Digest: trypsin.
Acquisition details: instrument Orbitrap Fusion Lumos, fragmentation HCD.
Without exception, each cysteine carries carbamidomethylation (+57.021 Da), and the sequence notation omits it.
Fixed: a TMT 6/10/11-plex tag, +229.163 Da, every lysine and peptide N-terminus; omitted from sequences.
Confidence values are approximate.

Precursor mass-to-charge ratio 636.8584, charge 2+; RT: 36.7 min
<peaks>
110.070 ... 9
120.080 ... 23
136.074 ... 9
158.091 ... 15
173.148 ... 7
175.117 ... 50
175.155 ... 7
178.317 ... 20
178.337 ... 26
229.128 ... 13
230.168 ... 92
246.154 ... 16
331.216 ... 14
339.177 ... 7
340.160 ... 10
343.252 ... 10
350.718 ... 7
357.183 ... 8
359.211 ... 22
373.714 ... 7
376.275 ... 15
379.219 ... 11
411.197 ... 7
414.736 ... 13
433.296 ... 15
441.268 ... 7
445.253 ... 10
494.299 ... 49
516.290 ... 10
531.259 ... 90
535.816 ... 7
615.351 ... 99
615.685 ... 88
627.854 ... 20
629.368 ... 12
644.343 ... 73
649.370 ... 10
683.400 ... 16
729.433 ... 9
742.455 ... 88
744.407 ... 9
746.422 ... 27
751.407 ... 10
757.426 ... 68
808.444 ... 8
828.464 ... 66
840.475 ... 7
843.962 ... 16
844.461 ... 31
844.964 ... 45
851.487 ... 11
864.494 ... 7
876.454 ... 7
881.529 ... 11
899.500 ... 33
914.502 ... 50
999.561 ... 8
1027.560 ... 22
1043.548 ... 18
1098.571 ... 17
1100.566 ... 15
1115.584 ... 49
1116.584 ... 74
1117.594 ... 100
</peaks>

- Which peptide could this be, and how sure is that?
  EGDLIAAQAR (99%)

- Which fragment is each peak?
  158.091 -> y1-NH3; 175.117 -> y1; 229.128 -> y2-NH3; 230.168 -> whole tag; 246.154 -> y2; 331.216 -> a1; 357.183 -> y3-NH3; 359.211 -> b1; 445.253 -> y4; 516.290 -> y5; 531.259 -> b3; 627.854 -> prec-H2O²⁺; 629.368 -> y6; 644.343 -> b4; 729.433 -> a5; 742.455 -> y7; 757.426 -> b5; 828.464 -> b6; 899.500 -> b7; 914.502 -> y9; 999.561 -> a8; 1027.560 -> b8

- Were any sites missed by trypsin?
  It has none.

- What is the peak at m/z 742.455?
  That peak, m/z 742.455, is y7: the last 7 residues (LIAAQAR), charge 1+.